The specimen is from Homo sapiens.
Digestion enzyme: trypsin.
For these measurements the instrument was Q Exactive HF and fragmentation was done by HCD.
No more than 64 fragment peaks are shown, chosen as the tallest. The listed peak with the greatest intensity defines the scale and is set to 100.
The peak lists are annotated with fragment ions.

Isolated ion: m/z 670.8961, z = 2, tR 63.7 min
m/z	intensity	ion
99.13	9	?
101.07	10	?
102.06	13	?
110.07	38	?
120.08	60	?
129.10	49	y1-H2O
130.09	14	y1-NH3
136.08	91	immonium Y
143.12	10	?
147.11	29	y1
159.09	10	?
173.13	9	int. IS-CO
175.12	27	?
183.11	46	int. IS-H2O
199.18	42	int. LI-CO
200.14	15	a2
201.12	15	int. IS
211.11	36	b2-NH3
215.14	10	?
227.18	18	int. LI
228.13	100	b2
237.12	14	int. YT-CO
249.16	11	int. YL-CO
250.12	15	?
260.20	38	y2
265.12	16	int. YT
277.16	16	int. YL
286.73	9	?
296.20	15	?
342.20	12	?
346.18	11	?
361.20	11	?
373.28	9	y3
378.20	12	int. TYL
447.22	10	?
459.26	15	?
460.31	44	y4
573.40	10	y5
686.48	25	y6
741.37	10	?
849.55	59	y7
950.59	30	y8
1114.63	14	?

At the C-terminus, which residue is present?
Lysine, K.

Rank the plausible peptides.
LNYTYLISILK
Conf.: 99%

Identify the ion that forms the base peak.
The ion b2 accounts for m/z 228.13: the first 2 residues (LN), charge 1+.